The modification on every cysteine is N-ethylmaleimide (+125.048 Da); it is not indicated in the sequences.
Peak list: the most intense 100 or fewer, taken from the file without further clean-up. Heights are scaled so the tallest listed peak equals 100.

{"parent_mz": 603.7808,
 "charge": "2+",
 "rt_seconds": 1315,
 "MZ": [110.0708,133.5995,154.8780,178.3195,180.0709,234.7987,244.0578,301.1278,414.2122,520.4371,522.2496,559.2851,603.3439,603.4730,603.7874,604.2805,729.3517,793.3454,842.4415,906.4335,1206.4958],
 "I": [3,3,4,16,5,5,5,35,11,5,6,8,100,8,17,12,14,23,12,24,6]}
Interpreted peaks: [(793.3454, "y7+"), (906.4335, "y8+ +I"), (522.2496, "y9++ +H"), (301.1278, "b2+ +YH"), (414.2122, "b3+ +I"), (729.3517, "y7-CH4SO+"), (110.0708, "imm H")]
Candidate: YHIAAEEM(ox)AR
ID confidence: 0.90
Other candidates: none
Modified residues: oxidation on M8
Chemical formula: C51H79N15O17S
Calculated monoisotopic mass: 1205.5499 Da
Intensity explained: 36%
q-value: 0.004
Order taken from the database: A4-R10

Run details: The study covers Yarrowia lipolytica and Rhodotorula toruloides. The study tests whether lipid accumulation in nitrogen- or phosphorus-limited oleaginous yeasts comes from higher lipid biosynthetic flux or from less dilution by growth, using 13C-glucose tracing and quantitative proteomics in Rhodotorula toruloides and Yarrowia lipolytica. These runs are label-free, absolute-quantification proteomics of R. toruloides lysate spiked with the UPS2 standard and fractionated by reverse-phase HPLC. Sample conditions: strain: IFO0880; material: cells; method: label-free data-dependent acquisition, Orbitrap Fusion Lumos. The digestion used trypsin. The technique used to fragment the peptides was HCD.